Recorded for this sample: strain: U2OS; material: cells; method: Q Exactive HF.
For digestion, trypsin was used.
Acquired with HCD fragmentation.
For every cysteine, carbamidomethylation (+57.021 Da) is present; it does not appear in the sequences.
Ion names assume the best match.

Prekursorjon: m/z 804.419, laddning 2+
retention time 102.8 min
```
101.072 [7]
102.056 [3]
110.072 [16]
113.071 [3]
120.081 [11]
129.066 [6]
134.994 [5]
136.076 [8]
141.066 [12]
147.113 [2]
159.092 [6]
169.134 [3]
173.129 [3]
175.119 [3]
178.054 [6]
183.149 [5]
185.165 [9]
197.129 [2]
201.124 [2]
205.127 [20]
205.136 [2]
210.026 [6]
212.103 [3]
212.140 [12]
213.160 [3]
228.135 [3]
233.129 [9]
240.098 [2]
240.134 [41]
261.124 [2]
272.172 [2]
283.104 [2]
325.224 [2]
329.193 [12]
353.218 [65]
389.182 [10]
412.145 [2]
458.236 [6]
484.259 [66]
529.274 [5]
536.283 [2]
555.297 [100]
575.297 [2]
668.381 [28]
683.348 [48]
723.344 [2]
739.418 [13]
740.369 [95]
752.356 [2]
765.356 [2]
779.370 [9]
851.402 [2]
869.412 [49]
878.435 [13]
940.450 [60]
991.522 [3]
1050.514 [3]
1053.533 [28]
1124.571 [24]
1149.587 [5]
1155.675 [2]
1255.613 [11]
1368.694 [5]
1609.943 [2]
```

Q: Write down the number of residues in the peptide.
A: The peptide is 16 residues long.

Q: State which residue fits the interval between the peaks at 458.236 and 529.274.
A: A residue mass of 71.037, that of alanine (A), matches the observed gap of 71.038.

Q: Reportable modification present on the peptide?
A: Modified: yes (carbamylation on the N-terminus).

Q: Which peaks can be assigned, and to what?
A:
* 175.119 = y1 +R
* 272.172 = y2 +P
* 329.193 = y3 +G
* 458.236 = y4 +E
* 529.274 = y5 +A
* 683.348 = y7 +PG
* 740.369 = y8 +G
* 869.412 = y9 +E
* 940.450 = y10 +A
* 1053.533 = y11 +L
* 1124.571 = y12 +A
* 1255.613 = y13 +M
* 1368.694 = y14 +L
* 141.066 = b1 +(+43.01)-P
* 240.134 = b2 +V
* 353.218 = b3 +L
* 484.259 = b4 +M
* 555.297 = b5 +A
* 668.381 = b6 +L
* 739.418 = b7 +A
* 723.344 = y8-NH3
* 851.402 = y9-H2O
* 113.071 = a1
* 212.140 = a2
* 325.224 = a3
* 101.072 = internal GA-CO
* 129.066 = internal GA
* 185.165 = internal VL-CO
* 212.103 = internal GPG
* 213.160 = internal VL
* 102.056 = imm. E

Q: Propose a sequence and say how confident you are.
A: (+43.01)-PVLMALAEGPGAEGPR (prob. 0.99)

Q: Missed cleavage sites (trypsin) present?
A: No.

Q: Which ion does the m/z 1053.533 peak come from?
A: Assignment for m/z 1053.533: y11, i.e. the last 11 residues (LAEGPGAEGPR), charge 1+.